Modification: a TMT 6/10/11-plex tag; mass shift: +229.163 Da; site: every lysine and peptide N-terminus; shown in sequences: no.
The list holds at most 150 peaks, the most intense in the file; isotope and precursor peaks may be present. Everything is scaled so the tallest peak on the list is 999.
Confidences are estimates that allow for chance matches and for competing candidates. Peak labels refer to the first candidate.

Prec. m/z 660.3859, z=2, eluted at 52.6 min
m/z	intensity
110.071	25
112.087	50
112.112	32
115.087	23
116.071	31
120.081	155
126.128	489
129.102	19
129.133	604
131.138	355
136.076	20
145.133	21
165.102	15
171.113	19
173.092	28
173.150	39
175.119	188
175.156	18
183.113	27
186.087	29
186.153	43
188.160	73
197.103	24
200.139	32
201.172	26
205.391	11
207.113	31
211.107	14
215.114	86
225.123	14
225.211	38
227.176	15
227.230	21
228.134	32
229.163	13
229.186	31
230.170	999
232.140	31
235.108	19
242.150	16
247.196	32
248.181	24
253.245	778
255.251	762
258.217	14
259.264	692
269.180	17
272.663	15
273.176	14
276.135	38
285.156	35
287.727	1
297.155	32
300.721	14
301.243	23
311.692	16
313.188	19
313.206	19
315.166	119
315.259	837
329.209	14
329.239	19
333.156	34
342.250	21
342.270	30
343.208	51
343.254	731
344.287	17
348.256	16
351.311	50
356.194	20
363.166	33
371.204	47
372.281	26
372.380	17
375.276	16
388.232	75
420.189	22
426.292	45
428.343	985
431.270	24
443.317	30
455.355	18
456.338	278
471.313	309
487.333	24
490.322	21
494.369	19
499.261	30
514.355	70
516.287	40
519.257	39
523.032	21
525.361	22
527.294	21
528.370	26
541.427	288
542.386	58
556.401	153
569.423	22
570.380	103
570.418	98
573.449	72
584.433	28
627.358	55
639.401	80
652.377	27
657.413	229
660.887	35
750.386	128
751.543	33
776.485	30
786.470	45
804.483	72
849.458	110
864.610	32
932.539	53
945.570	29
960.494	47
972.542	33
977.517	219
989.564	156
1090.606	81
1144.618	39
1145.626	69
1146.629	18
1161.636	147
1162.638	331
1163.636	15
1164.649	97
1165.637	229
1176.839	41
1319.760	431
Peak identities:
- y1 +R, 175.12
- y2 +G, 232.14
- y4 +GV, 388.23
- y5 +Q, 516.29
- y7 +SF, 750.39
- y8 +V, 849.46
- y9 +Q, 977.52
- b1 +I, 343.25
- b2 +Q, 471.31
- b3 +V, 570.38
- b4 +S, 657.41
- b5 +F, 804.48
- b6 +Q, 932.54
- b7 +G, 989.56
- y2-17, 215.11
- y4-17, 371.20
- y5-17, 499.26
- y9-17, 960.49
- b4-18, 639.40
- b5-18, 786.47
- b7-17, 972.54
- a1, 315.26
- a2, 443.32
- a3, 542.39
- a5, 776.49
- prec, 1319.76
- internal-QGV, 285.16
- internal-QVS-18, 297.16
- internal-QVS, 315.17
- internal-FQG, 333.16
- internal-SFQ, 363.17
- internal-SFQG, 420.19
- immonium R-17, 112.09
- immonium F, 120.08
- whole tag, 230.17
- reporter, 126.13
- reporter, 129.13
- reporter, 131.14
Possible sequences:
  IQVSFQGVGR, 99%
PTMs: only the fixed ones
Monoisotopic mass: 1318.7560 Da
Precursor error: +0.9 ppm
Intensity explained: 50%
Backbone bonds with an ion: 9 of 9
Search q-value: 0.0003
Protein match: Plant UBX domain-containing protein 3 (KIW84_014847, A0A9D5BP25)
Location: 183-192
Species: Pisum sativum
Observed mass: 1318.757 Da
Order taken from the database: none

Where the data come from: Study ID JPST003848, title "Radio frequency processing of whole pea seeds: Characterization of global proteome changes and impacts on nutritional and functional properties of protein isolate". Sample species: Lathyrus oleraceus subsp. oleraceus. Sample details: material: seed protein isolate. Protease for the digest: trypsin. Source instrument: Q Exactive.